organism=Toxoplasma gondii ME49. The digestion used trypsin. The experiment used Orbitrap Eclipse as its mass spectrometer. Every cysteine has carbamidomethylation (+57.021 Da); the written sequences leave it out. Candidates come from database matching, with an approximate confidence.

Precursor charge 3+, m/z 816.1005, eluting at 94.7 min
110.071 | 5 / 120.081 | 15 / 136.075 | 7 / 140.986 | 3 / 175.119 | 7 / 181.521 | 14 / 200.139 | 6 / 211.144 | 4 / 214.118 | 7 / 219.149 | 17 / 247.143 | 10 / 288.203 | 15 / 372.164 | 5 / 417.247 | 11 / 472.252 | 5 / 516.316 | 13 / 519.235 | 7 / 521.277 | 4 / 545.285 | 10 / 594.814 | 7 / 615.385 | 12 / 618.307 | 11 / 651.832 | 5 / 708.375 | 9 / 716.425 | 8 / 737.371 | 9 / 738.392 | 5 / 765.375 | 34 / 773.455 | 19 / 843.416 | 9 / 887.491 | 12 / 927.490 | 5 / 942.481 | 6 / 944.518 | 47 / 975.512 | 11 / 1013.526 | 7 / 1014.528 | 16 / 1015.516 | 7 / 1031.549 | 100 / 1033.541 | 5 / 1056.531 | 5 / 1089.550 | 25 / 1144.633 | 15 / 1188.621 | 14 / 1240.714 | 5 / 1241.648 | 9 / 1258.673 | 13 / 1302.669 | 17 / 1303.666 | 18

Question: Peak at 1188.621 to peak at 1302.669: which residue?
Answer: The peaks are 114.048 apart, matching asparagine (N) with residue mass 114.043.

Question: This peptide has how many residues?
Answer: 22 residues long.

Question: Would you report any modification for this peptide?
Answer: None.

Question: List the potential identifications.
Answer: FVYAHFPINVNISGNGTVVEIR
Probability correct: 0.99

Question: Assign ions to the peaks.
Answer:
- 110.071: imm H
- 120.081: imm F
- 136.075: imm Y
- 175.119: y1
- 211.144: internal-PI
- 214.118: internal-NV
- 219.149: a2
- 247.143: b2
- 288.203: y2
- 372.164: internal-YAH
- 417.247: y3
- 472.252: internal-FPIN
- 516.316: y4
- 519.235: internal-YAHF
- 545.285: b9 2+
- 594.814: b10 2+
- 615.385: y5
- 618.307: b5
- 651.832: b11 2+
- 708.375: b12 2+
- 716.425: y6
- 765.375: b6
- 773.455: y7
- 887.491: y8
- 927.490: y9-NH3
- 944.518: y9
- 975.512: b8
- 1013.526: y10-H2O
- 1014.528: y10-NH3
- 1015.516: b19 2+
- 1031.549: y10
- 1089.550: b9
- 1144.633: y11
- 1188.621: b10
- 1241.648: y12-NH3
- 1258.673: y12
- 1302.669: b11
- 1303.666: b11 isotope